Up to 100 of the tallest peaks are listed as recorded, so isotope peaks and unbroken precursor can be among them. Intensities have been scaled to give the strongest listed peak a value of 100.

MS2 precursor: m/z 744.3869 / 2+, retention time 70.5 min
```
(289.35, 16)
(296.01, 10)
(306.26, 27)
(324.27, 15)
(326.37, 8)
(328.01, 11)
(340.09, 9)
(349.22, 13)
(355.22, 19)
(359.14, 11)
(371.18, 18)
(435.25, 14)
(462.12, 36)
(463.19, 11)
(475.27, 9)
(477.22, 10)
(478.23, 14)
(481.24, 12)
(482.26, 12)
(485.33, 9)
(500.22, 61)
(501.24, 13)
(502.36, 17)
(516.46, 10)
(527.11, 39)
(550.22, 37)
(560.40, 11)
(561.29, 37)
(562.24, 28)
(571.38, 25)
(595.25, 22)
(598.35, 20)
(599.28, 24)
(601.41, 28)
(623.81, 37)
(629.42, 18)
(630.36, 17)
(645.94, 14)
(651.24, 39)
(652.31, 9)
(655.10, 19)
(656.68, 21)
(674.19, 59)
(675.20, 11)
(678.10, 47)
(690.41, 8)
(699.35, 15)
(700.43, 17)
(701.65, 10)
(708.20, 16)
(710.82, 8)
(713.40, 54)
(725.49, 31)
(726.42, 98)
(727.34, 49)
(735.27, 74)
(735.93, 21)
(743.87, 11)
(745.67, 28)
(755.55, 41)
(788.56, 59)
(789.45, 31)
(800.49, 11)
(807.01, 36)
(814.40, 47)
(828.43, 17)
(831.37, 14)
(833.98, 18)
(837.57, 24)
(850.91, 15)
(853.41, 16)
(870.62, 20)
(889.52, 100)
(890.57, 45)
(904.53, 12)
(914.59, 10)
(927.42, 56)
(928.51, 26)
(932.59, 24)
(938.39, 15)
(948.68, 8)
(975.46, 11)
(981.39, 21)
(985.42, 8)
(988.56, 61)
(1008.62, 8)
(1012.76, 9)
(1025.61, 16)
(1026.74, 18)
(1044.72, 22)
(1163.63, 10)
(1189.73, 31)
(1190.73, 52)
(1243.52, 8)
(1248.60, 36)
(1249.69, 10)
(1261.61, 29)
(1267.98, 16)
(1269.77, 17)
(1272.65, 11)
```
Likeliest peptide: NLAYVIYTSGTTGK (prob. 90%)
Molecular formula: C67H106N16O22 | Explained intensity: 21% | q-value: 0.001
Fragment ions: 463.19 -> y5, 550.22 -> y6, 651.24 -> y7, 814.40 -> y8, 927.42 -> y9, 1189.73 -> y11, 595.25 -> y11²⁺, 462.12 -> b4, 561.29 -> b5, 674.19 -> b6, 938.39 -> b8, 1243.52 -> y12-NH3, 735.27 -> parent-H2O²⁺, 652.31 -> y7+i, 675.20 -> b6+i, 928.51 -> y9+i

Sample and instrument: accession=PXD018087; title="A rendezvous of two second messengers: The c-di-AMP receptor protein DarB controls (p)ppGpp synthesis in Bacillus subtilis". Sample: Bacillus subtilis subsp. subtilis str. 168. Sample details: strain: 168; material: affinity pull-down eluate; extract: SDS-PAGE gel band, in-gel trypsin digest. The proteins underwent trypsin digestion. The peptide ions were fragmented by CID. Fragment m/z values are accurate only to about 0.5.